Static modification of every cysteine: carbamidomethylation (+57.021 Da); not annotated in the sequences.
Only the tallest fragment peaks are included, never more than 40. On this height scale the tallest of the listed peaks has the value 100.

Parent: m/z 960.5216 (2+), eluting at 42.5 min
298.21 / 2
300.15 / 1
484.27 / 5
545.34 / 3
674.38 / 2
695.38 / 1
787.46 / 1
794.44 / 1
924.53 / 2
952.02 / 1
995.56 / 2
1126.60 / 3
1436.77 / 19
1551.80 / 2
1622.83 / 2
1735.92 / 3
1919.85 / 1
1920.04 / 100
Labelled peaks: y_5 at 545.34, y_6 at 674.38, y_7 at 787.46, y_8 at 924.53, y_9 at 995.56, y_10 at 1126.60, y_13 at 1436.77, y_14 at 1551.80, y_15 at 1622.83, y_16 at 1735.92, b_3 at 298.21, b_5 at 484.27, b_7 at 695.38, b_8 at 794.44, prec-NH3++ at 952.02, prec at 1920.04, LAD internal at 300.15
Assignment: IALADPNVMAHLEGLTVR (0.99)
PTMs: none; Formula: C84H142N24O25S; Precursor error: -0.6 ppm; Backbone bonds with an ion: 11 of 17; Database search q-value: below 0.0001; Observed mass: 1919.029 Da; Residues the ladder does not order: I1-A2, P6-N7, G14-R18

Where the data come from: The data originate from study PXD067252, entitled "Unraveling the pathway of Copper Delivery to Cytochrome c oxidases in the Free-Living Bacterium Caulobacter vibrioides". Source species: Caulobacter vibrioides NA1000. The digest was prepared with trypsin. MS instrument: timsTOF Pro.